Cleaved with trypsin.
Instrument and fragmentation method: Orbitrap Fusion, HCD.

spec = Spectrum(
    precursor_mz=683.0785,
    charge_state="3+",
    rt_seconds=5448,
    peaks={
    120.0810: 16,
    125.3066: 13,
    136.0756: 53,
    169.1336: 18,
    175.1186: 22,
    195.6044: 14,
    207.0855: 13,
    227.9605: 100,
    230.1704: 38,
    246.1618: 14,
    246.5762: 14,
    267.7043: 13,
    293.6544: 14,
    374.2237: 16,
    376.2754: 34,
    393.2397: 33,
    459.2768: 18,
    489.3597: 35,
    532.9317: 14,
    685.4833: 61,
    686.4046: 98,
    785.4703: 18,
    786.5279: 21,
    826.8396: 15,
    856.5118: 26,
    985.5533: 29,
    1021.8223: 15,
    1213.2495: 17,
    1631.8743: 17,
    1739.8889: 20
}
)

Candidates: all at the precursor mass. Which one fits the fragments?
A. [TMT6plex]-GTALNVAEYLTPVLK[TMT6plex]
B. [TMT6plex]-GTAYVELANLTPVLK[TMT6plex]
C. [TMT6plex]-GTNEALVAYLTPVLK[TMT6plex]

A, that is, [TMT6plex]-GTALNVAEYLTPVLK[TMT6plex].

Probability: 99%
Fragment assignments:
* 376.2754 = y1
* 489.3597 = y2
* 685.4833 = y4
* 786.5279 = y5
* 459.2768 = b3
* 686.4046 = b5
* 785.4703 = b6
* 856.5118 = b7
* 985.5533 = b8
* 136.0756 = imm Y
* 230.1704 = intact tag